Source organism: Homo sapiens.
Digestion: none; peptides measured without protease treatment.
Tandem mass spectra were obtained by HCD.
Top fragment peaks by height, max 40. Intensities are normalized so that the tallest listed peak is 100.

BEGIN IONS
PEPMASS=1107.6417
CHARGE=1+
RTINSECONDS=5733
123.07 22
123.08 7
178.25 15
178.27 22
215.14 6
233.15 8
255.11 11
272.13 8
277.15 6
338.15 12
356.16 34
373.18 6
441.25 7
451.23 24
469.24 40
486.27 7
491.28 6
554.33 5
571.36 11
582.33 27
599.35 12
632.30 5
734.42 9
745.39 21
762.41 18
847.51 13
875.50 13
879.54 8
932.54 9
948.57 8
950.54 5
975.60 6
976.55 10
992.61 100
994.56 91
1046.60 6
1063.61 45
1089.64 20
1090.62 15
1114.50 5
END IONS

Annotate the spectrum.
y_2 +TL at 233.15, y_8 at 992.61, b_2 +DR at 272.13, b_3 +T at 373.18, b_4 +L at 486.27, b_5 +I at 599.35, b_6 +Y at 762.41, b_7 +I at 875.50, b_8 +T at 976.55, y_2-H2O at 215.14, y_4-H2O at 491.28, y_8-NH3 at 975.60, b_4-NH3 at 469.24, b_5-NH3 at 582.33, b_6-NH3 at 745.39, a_5 at 571.36, a_6 at 734.42, a_7 at 847.51, prec-H2O at 1089.64, prec-NH3 at 1090.62, internal IY at 277.15

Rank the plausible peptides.
DRTLIYITL
How sure: 0.98

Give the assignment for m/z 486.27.
Assignment for m/z 486.27: b_4, i.e. the first 4 residues (DRTL), charge 1+.